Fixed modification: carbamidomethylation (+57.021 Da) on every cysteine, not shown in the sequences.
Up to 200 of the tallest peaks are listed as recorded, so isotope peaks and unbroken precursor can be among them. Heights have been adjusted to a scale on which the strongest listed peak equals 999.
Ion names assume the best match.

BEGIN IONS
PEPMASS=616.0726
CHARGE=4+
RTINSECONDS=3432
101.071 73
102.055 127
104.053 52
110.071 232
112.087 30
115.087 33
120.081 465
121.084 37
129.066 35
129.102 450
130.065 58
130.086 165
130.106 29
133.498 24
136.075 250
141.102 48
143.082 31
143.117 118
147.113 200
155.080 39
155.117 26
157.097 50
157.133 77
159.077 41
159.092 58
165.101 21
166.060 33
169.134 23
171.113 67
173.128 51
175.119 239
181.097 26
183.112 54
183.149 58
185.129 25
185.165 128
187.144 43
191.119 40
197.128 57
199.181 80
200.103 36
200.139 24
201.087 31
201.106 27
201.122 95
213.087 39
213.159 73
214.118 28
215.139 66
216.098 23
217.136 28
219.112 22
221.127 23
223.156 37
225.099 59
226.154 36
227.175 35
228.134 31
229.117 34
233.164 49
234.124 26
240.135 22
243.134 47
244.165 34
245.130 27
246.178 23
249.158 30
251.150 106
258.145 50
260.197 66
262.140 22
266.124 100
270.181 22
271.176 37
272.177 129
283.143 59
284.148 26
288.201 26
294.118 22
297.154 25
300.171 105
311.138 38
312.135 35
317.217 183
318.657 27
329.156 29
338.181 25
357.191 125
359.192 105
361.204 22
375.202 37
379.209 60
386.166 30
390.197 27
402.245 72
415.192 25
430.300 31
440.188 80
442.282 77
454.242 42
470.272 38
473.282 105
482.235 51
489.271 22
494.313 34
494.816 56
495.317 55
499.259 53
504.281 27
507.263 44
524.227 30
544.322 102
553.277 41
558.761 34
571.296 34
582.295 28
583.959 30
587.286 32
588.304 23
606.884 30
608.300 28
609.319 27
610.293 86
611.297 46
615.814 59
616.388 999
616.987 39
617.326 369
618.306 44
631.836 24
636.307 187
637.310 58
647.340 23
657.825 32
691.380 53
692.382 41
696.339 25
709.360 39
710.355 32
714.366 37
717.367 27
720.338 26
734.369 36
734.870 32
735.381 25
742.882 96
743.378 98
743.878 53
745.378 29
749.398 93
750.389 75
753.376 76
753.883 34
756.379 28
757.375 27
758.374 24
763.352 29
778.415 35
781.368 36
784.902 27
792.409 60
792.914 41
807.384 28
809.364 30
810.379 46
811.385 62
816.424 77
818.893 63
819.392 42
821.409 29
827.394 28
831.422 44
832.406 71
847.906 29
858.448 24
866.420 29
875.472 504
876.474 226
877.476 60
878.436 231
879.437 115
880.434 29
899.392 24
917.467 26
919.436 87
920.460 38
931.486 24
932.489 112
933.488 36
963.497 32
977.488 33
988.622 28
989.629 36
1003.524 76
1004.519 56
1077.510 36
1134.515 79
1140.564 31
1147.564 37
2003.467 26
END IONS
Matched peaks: 101.071 (imm. Q), 102.055 (imm. E), 110.071 (imm. H), 112.087 (imm. R-NH3), 120.081 (imm. F), 121.084 (imm. F isotope), 175.119 (y1), 223.156 (a2), 240.135 (int. GIS-H2O), 245.130 (b4-H2O++), 251.150 (b2), 258.145 (int. GIS), 270.181 (int. VGI), 318.657 (b5++), 361.204 (b3-H2O), 375.202 (b6++), 379.209 (b3), 386.166 (int. QQE), 402.245 (y3), 440.188 (int. SSHQ), 473.282 (y4), 507.263 (b4), 544.322 (y5), 609.319 (y17+++), 618.306 (b5-H2O), 636.307 (b5), 637.310 (b5 isotope), 657.825 (y12++), 691.380 (y6), 692.382 (y6 isotope), 714.366 (y13++), 734.369 (y14-NH3++), 734.870 (y14-NH3++ isotope), 742.882 (y14++), 743.378 (y14++ isotope), 743.878 (y14++ 2nd isotope), 749.398 (b6), 778.415 (y7), 784.902 (b14-H2O++), 792.409 (y15++), 792.914 (y15++ isotope), 858.448 (y8-NH3), 875.472 (y8), 876.474 (y8 isotope), 877.476 (y8 2nd isotope), 878.436 (b7), 879.437 (b7 isotope), 880.434 (b7 2nd isotope), 977.488 (b8), 1003.524 (y9), 1004.519 (y9 isotope)
Rank 1: IHQQELEVGISSHQPSFAALNR - 99%
Formula: C107H169N33O34; Theoretical neutral mass: 2460.2510 Da; Share of listed intensity explained: 34%; Backbone bonds with an ion: 17 of 21; Protein: Utrophin (UTRN, P46939); Organism: Homo sapiens; Precursor neutral mass: 2460.261 Da; Order taken from the database: I1-H2, S11-H13, L20-N21

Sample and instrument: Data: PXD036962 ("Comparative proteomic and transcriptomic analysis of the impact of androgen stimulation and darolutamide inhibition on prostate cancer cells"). The origin of the sample is Homo sapiens. Sample conditions: strain: VCaP; material: prostate cancer cell line. Proteins were cut into peptides with trypsin. Acquired on Q Exactive Plus with HCD.